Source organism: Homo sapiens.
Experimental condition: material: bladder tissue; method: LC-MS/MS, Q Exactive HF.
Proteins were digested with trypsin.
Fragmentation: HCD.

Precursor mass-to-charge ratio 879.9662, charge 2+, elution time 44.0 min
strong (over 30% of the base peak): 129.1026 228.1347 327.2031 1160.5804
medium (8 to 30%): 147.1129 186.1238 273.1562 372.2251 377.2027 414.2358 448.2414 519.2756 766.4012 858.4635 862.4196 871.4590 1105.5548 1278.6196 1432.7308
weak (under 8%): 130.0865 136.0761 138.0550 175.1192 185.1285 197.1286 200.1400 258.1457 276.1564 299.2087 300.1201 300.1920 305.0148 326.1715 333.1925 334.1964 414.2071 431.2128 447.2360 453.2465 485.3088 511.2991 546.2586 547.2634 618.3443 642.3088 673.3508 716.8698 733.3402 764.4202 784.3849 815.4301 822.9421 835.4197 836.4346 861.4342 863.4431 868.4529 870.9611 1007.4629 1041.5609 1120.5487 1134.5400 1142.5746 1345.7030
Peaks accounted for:
147.1129: y1
276.1564: y2
377.2027: y3
448.2414: y4
519.2756: y5
618.3443: y6
863.4431: y9
1160.5804: y12
1345.7030: y14
673.3508: y14(2+)
1432.7308: y15
716.8698: y15(2+)
766.4012: y16(2+)
822.9421: y17(2+)
228.1347: b2
327.2031: b3
414.2358: b4
129.1026: y1-H2O
130.0865: y1-NH3
258.1457: y2-H2O
431.2128: y4-NH3
1142.5746: y12-H2O
453.2465: b5-H2O
200.1400: a2
299.2087: a3
870.9611: precursor-H2O(2+)
871.4590: precursor-NH3(2+)
186.1238: GK internal
273.1562: SGK internal
300.1920: LVS internal
372.2251: VSGK internal
Best match: [Carbamyl]-ALVSGKPAESSAVAATEK - 99%
Formula: C74H127N21O28
Calculated mass: 1757.9159 Da
Matched intensity: 71%
Protein: NADH dehydrogenase [ubiquinone] 1 alpha subcomplex subunit 7 (NDUFA7, O95182)
Location: 75-92
Taxon: Homo sapiens
Precursor neutral mass: 1757.918 Da
Order not fixed by the main ion series: G5-K6, P7-E9, S10-A12